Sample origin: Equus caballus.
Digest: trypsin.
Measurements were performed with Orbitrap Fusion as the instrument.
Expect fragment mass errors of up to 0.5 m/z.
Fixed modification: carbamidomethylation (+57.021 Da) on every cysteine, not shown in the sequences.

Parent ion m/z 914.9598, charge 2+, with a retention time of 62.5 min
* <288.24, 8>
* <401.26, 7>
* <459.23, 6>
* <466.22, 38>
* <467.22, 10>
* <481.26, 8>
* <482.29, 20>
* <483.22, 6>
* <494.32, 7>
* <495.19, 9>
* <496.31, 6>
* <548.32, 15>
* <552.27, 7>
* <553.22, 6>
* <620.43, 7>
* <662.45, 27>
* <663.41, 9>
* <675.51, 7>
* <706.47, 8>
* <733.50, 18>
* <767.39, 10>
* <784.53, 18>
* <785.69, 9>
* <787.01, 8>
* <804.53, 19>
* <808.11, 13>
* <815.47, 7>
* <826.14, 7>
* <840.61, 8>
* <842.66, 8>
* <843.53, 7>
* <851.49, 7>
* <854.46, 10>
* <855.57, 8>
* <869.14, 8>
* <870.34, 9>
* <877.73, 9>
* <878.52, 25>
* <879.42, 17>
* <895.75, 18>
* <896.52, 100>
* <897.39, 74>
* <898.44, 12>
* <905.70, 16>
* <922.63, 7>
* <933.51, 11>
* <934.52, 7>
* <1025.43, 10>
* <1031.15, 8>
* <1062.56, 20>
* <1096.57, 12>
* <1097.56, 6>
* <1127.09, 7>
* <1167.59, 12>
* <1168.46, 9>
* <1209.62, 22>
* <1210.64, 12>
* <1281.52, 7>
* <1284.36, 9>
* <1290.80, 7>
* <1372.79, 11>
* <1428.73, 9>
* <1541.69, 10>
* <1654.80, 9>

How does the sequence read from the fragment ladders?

Neutral mass 1827.905 Da (precursor m/z 914.9598, 2+).

Take water plus a proton (19.018) as the start and read the y series from the C-terminus:
y2 288.24: +269.22 = a gap consistent with L/I + R
y3 401.26: +113.02 = L/I
y4 548.32: +147.06 = F
y5 662.45: +114.13 = N
y6 733.50: +71.05 = A
y7 804.53: +71.03 = A
y8 933.51: +128.98 = E
y9 1062.56: +129.05 = E
y10 1209.62: +147.06 = F
y11 1372.79: +163.17 = Y
From the final y ion to the full peptide (MH+): 456.12 = an unread stretch

Series: b; read from: N-terminus; start: a proton (1.007):
b ion 620.43: +619.42 = an unread stretch
b ion 767.39: +146.96 = F
b ion 896.52: +129.13 = E
b ion 1025.43: +128.91 = E
b ion 1096.57: +71.14 = A
b ion 1167.59: +71.02 = A
b ion 1281.52: +113.93 = N
b ion 1428.73: +147.21 = F
b ion 1541.69: +112.96 = L/I
b ion 1654.80: +113.11 = L/I
From the final b ion to the whole peptide (MH+ minus water): 156.10 = R

Putting the steps together: [gap 456.12]YFEEAANFLLR. This is not a full sequence. Read L as L or I.

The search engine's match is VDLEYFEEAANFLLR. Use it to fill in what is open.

VDLE accounts for the 456.12 gap (calc. 456.222).
Its calculated mass is 1827.904 Da, and the precursor gives 1827.905.

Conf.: 99%
Explained peaks: 896.52 b7 | 897.39 b7 M+1 | 662.45 y5 | 878.52 b7-18 | 1209.62 y10 | 1062.56 y9 | 804.53 y7 | 733.50 y6 | 879.42 b7-18 M+1 | 548.32 y4 | 808.11 y13^2 | 1210.64 y10 M+1 | 1167.59 b10 | 1096.57 b9 | 933.51 y8 | 1372.79 y11 | 1025.43 b8 | 1541.69 b13 | 767.39 b6 | 663.41 y5 M+1 | 1168.46 b10 M+1 | 1428.73 b12 | 1654.80 b14 | 288.24 y2 | 1281.52 b11 | 401.26 y3 | 934.52 y8 M+1 | 620.43 b5 | 1097.56 b9 M+1